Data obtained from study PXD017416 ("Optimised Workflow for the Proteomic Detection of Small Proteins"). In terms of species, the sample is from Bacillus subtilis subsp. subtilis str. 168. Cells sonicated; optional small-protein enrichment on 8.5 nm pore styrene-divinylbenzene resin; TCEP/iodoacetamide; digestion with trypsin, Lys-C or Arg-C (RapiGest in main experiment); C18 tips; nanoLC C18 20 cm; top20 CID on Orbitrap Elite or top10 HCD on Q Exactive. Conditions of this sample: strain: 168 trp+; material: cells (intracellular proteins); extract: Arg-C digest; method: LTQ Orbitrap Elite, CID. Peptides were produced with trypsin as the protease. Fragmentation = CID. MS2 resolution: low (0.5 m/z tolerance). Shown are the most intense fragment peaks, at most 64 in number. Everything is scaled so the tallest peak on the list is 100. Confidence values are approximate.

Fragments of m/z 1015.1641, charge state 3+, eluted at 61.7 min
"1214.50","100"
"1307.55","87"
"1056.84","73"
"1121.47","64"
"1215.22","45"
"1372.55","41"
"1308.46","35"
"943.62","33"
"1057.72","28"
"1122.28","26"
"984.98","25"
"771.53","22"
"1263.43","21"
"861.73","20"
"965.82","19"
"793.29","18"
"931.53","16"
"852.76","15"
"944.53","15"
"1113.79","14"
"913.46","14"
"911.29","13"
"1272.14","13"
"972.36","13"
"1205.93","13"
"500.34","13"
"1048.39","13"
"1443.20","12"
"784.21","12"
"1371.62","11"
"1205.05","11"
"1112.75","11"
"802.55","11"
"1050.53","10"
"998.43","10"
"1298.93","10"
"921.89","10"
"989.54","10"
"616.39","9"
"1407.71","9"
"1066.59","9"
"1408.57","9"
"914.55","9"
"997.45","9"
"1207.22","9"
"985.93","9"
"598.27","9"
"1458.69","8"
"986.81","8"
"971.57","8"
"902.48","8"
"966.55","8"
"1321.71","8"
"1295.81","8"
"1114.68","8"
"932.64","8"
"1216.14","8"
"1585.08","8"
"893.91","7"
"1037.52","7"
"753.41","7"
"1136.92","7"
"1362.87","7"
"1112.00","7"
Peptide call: SAAAEWWEGSFVHPFVQ[Deamidated]GIGN[Deamidated]GTLPIDR (confidence 55%); alternatively SAAAEWWEGSFVHPFVQGIGN[Deamidated]GTLPIDR as its M+1 isotope (confidence 5%)
Deamidation and a 13C precursor both add about 1 Da.
Fragment assignments (top candidate):
- 500.34: y4
- 771.53: y7
- 943.62: y9
- 1113.79: y11
- 984.98: y18(2+)
- 1121.47: y21(2+)
- 1214.50: y22(2+)
- 1307.55: y23(2+)
- 1372.55: y24(2+)
- 1407.71: y25(2+)
- 1443.20: y26(2+)
- 616.39: b6
- 802.55: b7
- 931.53: b8
- 1321.71: b12
- 1458.69: b13
- 753.41: y7-H2O
- 1112.75: y21-H2O(2+)
- 1298.93: y23-H2O(2+)
- 913.46: b8-H2O
- 1207.22: b23-H2O(2+)
- 1056.84: y10 or y20(2+)
- 914.55: b8-H2O iso1
- 932.64: b8 iso1
- 944.53: y9 iso1
- 1114.68: y11 iso1